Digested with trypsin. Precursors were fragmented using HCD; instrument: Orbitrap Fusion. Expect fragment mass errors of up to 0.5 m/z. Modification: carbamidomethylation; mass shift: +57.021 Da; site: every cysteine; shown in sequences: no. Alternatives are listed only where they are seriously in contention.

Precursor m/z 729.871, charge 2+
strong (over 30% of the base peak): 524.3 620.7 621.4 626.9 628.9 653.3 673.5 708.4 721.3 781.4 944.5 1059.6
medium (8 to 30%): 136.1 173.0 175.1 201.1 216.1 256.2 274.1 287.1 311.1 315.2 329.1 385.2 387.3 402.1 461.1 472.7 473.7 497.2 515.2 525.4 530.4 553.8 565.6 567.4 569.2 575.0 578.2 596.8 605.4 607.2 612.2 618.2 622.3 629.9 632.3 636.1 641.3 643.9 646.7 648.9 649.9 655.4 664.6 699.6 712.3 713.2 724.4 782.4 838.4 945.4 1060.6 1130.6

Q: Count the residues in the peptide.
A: It contains 13 residues.

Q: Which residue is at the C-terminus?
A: It is arginine (R).

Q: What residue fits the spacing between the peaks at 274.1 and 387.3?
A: The separation is 113.2, consistent with leucine or isoleucine (L/I) at residue mass 113.1.

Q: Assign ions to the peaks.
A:
175.1 → y1
274.1 → y2
387.3 → y3
524.3 → y4
653.3 → y5
724.4 → y6
781.4 → y7
944.5 → y8
472.7 → y8^2
1059.6 → y9
530.4 → y9^2
1130.6 → y10
673.5 → y12^2
201.1 → b2
329.1 → b3
515.2 → b5
256.2 → y2-H2O
311.1 → b3-H2O
497.2 → b5-H2O
721.3 → precursor-H2O^2
136.1 → imm(Y)
525.4 → y4 isotope
782.4 → y7 isotope
945.4 → y8 isotope
1060.6 → y9 isotope

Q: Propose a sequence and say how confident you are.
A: ISQADYGAEHLVR
P(correct): 99%

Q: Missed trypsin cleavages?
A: Missed cleavages: none.

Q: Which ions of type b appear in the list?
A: b2, b3 and b5.